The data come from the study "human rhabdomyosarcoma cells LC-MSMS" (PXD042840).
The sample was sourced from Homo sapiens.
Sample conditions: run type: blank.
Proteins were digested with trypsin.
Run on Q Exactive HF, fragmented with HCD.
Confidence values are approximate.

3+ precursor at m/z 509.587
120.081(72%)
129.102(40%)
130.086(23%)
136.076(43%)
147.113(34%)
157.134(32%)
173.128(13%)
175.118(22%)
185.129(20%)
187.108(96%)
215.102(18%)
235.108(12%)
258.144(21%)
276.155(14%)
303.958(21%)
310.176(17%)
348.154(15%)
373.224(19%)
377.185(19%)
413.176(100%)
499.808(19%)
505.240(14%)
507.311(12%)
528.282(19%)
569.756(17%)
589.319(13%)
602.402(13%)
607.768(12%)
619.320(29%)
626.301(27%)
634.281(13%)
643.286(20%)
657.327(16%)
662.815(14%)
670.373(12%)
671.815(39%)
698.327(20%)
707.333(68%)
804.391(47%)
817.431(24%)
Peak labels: y12++ (707.333) | imm Y (136.076) | y1-H2O (129.102) | y11++ (671.815) | y1 (147.113) | a2 (157.134) | y1-NH3 (130.086) | y2-H2O (258.144) | b2 (185.129) | y12-H2O++ (698.327) | y2 (276.155) | y11-H2O++ (662.815) | y5 (589.319)
Rank 1: LAYINPDLALEEK and a calcium ion in place of two protons (+37.947 Da), position not fixed by the fragments
Chance of being right: 40%
Not ruled out: -